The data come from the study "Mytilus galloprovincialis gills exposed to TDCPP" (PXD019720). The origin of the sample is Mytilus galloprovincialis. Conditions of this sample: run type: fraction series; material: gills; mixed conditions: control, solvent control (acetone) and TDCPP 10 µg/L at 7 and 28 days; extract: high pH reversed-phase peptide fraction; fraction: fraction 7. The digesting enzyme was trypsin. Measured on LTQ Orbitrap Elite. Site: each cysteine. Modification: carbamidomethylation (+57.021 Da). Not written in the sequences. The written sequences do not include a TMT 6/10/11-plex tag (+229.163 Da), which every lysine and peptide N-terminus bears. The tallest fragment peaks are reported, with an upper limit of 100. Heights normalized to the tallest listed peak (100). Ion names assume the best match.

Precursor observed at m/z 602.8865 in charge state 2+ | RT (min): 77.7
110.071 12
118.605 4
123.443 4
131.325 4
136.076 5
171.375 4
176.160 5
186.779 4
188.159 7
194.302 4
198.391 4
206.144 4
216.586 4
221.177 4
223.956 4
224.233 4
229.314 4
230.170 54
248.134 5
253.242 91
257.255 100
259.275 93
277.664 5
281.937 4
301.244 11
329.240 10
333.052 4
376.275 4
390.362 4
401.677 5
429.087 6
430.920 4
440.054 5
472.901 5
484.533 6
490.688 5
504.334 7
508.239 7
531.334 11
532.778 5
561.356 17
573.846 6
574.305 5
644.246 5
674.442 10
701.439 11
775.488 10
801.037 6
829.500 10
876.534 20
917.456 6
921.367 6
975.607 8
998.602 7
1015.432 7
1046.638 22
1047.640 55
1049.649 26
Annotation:
ion	m/z
y1 +K	376.275
y2 +Q	504.334
y3 +G	561.356
y4 +I	674.442
y5 +T	775.488
y6 +T	876.534
b1 +V	329.240
b3 +TT	531.334
b5 +IG	701.439
b6 +Q	829.500
a1	301.244
intact tag	230.170
Call: VTTIGQK
Assignment confidence: firm
Other contenders: none in contention
Modifications: only the fixed ones | Theoretical neutral mass: 1203.7593 Da | Cleavages seen: 6 of 6 | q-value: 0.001 | Measured neutral mass: 1203.758 Da | Residues the ladder does not order: none